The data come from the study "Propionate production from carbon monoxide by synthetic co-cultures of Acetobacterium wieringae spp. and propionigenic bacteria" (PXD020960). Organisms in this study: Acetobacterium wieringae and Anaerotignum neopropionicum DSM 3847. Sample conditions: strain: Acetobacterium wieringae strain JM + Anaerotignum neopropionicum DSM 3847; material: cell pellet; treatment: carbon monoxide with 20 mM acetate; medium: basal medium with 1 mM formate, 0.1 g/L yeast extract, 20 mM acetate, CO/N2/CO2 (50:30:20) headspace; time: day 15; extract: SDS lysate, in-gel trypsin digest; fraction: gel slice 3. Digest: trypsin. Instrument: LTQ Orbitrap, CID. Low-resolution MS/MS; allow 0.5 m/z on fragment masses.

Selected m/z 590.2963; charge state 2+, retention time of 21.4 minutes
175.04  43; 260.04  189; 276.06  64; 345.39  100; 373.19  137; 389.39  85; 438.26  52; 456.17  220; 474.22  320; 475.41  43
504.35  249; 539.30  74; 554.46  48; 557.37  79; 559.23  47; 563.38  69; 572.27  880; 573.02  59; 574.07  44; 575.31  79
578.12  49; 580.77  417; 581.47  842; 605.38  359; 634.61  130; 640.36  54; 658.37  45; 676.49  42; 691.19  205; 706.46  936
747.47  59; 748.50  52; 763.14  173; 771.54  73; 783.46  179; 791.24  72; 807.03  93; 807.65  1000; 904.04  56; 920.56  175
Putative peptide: SGDLTTTDLTR
Probability: 0.99
Molecular formula: C47H82N14O21; Theoretical neutral mass: 1178.5779 Da; Explained intensity: 61%; Bond coverage: 7 of 10; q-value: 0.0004; Protein: Clostridial hydrophobic W (FXB42_07820, A0A5D0WNU2); Position in protein: 847-857; Species: Acetobacterium wieringae; Cleavage: one end was not made by the enzyme
Peak identities: y1 (175.04), b3 (260.04), b4 (373.19), y3 (389.39), b5-H2O (456.17), b5 (474.22), b5 13C (475.41), y4 (504.35), b6-H2O (557.37), b6 (575.31), precursor-H2O(2+) (581.47), y5 (605.38), b7-H2O (658.37), b7 (676.49), y6 (706.46), y7 (807.65), y8 (920.56)